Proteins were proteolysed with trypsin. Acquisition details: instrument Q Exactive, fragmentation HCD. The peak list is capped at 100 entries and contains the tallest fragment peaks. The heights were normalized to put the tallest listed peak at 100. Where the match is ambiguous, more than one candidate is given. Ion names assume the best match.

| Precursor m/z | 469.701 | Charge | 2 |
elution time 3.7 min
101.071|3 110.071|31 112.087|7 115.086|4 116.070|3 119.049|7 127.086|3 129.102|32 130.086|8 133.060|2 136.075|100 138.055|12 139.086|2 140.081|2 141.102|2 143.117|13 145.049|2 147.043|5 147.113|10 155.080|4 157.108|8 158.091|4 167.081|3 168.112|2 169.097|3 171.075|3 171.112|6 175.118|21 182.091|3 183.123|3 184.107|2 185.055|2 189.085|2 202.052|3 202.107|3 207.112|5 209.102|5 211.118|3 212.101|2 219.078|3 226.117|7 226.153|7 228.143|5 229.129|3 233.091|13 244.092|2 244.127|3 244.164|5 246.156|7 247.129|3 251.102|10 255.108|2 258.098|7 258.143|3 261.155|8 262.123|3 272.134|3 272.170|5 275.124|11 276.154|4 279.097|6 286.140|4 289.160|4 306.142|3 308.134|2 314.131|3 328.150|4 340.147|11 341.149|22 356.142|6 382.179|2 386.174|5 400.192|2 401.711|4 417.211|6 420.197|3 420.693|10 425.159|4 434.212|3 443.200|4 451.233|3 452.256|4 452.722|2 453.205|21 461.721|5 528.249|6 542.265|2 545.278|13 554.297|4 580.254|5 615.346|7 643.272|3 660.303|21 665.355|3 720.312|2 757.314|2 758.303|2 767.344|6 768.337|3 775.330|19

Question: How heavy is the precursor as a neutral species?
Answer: That works out to 937.387 Da: (m/z − 1.00728) × 2.

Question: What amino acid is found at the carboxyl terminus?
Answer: Arginine, written R.

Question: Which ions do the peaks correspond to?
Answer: y(1)+ +R = 175.118 | y(2)+ +N = 289.160 | y(4)+ +QQ = 545.278 | y(5)+ +D = 660.303 | y(6)+ +D = 775.330 | b(2)+ +YD = 279.097 | y(1)-H2O+ = 157.108 | y(1)-NH3+ = 158.091 | y(2)-NH3+ = 272.134 | y(3)-NH3+ = 400.192 | y(4)-NH3+ = 528.249 | y(5)-NH3+ = 643.272 | y(6)-H2O+ = 757.314 | y(6)-NH3+ = 758.303 | a(2)+ = 251.102 | imm. Q = 101.071 | imm. R-NH3 = 112.087 | imm. Y = 136.075

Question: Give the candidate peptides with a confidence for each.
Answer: YDDQQNR (confidence 98%)

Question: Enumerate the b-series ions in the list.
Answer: b2.

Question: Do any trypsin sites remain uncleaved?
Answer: Count: 0.